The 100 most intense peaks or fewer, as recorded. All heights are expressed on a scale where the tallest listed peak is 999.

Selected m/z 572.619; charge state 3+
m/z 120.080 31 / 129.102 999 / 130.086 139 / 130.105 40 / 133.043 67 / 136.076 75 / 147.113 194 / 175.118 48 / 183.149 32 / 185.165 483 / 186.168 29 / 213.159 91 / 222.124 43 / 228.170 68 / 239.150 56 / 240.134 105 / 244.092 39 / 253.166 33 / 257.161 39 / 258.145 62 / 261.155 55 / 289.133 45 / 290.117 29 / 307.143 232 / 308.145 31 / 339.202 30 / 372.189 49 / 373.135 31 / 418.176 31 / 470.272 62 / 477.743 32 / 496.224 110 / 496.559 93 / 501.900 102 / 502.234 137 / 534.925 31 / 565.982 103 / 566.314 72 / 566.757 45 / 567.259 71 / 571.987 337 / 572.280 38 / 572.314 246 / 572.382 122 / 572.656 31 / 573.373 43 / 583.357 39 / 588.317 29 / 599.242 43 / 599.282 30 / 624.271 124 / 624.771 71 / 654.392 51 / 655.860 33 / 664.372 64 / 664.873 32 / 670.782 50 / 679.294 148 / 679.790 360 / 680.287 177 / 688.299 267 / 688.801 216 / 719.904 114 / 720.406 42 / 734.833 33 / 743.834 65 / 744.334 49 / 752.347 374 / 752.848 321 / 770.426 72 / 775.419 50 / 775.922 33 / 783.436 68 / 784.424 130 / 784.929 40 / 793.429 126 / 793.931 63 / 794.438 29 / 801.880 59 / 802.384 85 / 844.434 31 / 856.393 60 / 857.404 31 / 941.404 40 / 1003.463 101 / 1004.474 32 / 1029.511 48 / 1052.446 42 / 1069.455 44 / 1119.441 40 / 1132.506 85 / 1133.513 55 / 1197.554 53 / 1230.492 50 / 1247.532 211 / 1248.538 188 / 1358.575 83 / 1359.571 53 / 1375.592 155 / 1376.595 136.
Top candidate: IVKQDEFTRYEC(cam)K (almost certain, 99%)
Chemical formula: C75H118N20O24S | Monoisotopic mass: 1714.8349 Da | Explained intensity: 66% | Cleavages seen: 10 of 12 | Protein: Titin (TTN, Q8WZ42) | Location: 8243-8255 | Neutral mass: 1714.835 Da | Residues whose order the peaks leave open: T8-R9, Y10-E11
Annotated peaks:
ion	m/z
y1-H2O+	129.102
a2+	185.165
y11++	752.347
y10-NH3++	679.790
y11++ isotope	752.848
y10++	688.299
y2+	307.143
y10++ isotope	688.801
y9+	1247.532
y1+	147.113
y9+ isotope	1248.538
y10-NH3++ isotope	680.287
y10+	1375.592
y10-H2O++	679.294
y1-NH3+	130.086
y7++	502.234
y10+ isotope	1376.595
y9++	624.271
y11+++	501.900
y7+	1003.463
b2+	213.159
y8+	1132.506
y12++ isotope	802.384
y10-NH3+	1358.575
imm(Y)	136.076
y9++ isotope	624.771
int VK	228.170
imm(C(cam))	133.043
y11-NH3++	743.834
y6+	856.393
y12++	801.880
y8+ isotope	1133.513
y10-NH3+ isotope	1359.571
y11-NH3++ isotope	744.334
int KQD	372.189
y2-H2O+	289.133
y8++	566.757
y4+	599.242
y1-H2O+ isotope	130.105
int QD	244.092
int KQ	257.161
y7+ isotope	1004.474
y3-H2O+	418.176
y12+++	534.925
y2+ isotope	308.145
imm(F)	120.080
int QDE	373.135
y2-NH3+	290.117
a2+ isotope	186.168

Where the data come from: The sample comes from Homo sapiens. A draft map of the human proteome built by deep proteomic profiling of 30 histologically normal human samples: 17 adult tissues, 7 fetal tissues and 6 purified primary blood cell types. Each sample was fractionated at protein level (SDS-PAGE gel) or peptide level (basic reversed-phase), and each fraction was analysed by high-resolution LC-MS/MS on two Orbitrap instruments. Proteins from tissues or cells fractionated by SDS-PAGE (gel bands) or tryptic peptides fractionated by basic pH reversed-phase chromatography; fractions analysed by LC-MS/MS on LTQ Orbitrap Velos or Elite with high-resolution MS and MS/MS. Sample details: clinical group: histologically normal; time: fetal; material: heart; extract: basic reversed-phase peptide fractionation; method: basic reversed-phase fractionation, LTQ Orbitrap Elite; fraction: 23. Digestion: trypsin. Fragmentation method: HCD.